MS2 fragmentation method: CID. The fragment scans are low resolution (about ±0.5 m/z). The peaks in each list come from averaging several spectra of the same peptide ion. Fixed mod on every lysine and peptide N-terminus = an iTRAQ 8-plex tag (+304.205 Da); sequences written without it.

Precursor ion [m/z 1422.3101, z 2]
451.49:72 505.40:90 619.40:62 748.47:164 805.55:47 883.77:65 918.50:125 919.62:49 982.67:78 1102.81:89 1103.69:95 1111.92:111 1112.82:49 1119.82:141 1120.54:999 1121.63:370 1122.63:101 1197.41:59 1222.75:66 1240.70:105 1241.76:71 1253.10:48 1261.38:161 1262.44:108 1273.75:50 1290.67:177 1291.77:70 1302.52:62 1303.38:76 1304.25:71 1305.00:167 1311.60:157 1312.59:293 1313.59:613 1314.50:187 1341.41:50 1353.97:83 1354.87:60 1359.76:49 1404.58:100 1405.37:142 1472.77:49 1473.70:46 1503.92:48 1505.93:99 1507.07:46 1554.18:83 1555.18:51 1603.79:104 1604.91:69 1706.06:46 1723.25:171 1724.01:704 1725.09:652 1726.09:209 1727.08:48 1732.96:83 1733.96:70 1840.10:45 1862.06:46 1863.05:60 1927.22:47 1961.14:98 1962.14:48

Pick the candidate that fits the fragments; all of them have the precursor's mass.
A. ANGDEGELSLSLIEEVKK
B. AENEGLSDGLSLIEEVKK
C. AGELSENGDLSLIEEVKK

The answer is B. Matched b and y ions by option: 13 for A, 20 for B and 14 for C.

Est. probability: 99%
Assigned peaks: 451.49 = y1, 883.77 = y2, 982.67 = y3, 1111.92 = y4, 1240.70 = y5, 1353.97 = y6, 1554.18 = y8, 1724.01 = y10, 505.40 = b2, 619.40 = b3, 748.47 = b4, 805.55 = b5, 918.50 = b6, 1120.54 = b8, 1290.67 = b10, 1603.79 = b13, 1732.96 = b14, 1862.06 = b15, 1961.14 = b16, 1222.75 = y5-H2O, 1706.06 = y10-H2O, 1103.69 = b8-NH3, 1273.75 = b10-NH3, 1359.76 = b11-H2O, 1472.77 = b12-H2O, 919.62 = b6 isotope, 1112.82 = y4 isotope, 1121.63 = b8 isotope, 1241.76 = y5 isotope, 1291.77 = b10 isotope, 1354.87 = y6 isotope, 1555.18 = y8 isotope, 1604.91 = b13 isotope, 1725.09 = y10 isotope, 1733.96 = b14 isotope, 1863.05 = b15 isotope, 1962.14 = b16 isotope